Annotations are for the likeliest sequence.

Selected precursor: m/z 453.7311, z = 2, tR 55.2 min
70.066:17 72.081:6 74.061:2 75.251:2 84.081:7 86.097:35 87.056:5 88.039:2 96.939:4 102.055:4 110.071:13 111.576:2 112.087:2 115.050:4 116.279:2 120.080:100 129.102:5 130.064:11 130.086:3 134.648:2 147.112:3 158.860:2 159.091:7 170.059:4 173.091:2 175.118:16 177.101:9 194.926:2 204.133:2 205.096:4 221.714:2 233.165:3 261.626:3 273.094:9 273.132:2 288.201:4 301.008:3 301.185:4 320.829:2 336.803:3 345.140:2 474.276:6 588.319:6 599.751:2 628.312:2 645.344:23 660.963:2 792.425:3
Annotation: 175.12: y_1+, 288.20: y_2+, 474.28: y_3+, 588.32: y_4+, 645.34: y_5+, 115.05: b_2+, 628.31: y_5-NH3+, 87.06: a_2+, 177.10: internal-GF-CO, 205.10: internal-GF, 86.10: Imm-L/I, 112.09: Imm-R-NH3, 120.08: Imm-F, 159.09: Imm-W
Interpretation: GGFGNWIR
Probability: 0.99
Formula: C42H59N13O10
Explained intensity: 62%
Bonds covered: 6 of 7
Species: Nitrospira moscoviensis
Termini: one end was not made by the enzyme
Stretches of unproven order: none

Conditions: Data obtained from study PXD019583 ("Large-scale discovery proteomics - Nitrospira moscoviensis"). The sample originates from Nitrospira moscoviensis. Conditions of this sample: run type: fraction series; strain: M-1; genome: NZ_CP011801.1; material: cells; medium: NOB mineral salts medium with nitrite; setting: membrane bioreactor, steady state; extract: soluble protein fraction, high pH reversed-phase fractionated; fraction: high pH fraction 7. The proteins were cleaved with trypsin. The experiment used Q Exactive as its mass spectrometer.